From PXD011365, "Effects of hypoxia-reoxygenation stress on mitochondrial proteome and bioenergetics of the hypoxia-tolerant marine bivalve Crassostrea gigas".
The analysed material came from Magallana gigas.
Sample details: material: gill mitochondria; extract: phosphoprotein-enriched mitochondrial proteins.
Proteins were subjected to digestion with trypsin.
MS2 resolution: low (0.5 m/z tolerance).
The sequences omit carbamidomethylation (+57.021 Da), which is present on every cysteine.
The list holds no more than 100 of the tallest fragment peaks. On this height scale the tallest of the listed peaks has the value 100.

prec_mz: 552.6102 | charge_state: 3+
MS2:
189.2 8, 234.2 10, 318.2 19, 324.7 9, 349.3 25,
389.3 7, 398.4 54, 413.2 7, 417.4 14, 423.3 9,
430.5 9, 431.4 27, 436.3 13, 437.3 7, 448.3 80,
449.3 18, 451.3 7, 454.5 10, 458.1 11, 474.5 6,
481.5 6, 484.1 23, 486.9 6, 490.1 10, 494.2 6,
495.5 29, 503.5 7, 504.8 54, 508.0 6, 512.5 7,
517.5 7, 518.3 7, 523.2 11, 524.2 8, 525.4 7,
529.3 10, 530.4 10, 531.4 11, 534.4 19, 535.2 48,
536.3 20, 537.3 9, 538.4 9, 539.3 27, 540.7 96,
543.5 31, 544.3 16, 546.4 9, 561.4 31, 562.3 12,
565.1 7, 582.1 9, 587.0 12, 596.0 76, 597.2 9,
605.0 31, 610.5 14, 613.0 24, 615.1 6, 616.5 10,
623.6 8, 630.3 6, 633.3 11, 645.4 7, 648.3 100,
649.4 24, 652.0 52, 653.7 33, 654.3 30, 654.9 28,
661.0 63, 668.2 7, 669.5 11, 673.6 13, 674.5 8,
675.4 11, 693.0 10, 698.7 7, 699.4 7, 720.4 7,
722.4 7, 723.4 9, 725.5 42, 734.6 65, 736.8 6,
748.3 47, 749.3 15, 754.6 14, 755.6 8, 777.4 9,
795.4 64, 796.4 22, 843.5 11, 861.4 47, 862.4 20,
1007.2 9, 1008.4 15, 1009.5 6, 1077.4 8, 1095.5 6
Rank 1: STFPEADIFSLVDSK
Match probability: 99%
PTMs: none | Formula: C75H114N16O26 | Calculated mass: 1654.8090 Da | Precursor error: -0.1 ppm | Bond coverage: 10 of 14 | Species: Magallana gigas
Matched peaks: 189.2 b2+, 234.2 y2+, 318.2 b3-H2O+, 324.7 y6++, 349.3 y3+, 389.3 y7-H2O++, 398.4 y7++, 431.4 b8++, 448.3 y4+, 449.3 y4+ M+1, 503.5 y9-H2O++, 504.8 b9++, 512.5 y9++, 561.4 y5+, 596.0 b11-H2O++, 605.0 b11++, 633.3 b6+, 645.4 b12-H2O++, 648.3 y6+, 649.4 y6+ M+1, 654.3 b12++, 661.0 y12++, 734.6 y13++, 748.3 b7+, 749.3 b7+ M+1, 795.4 y7+, 796.4 y7+ M+1, 843.5 b8-H2O+, 861.4 b8+, 862.4 b8+ M+1, 1095.5 b10+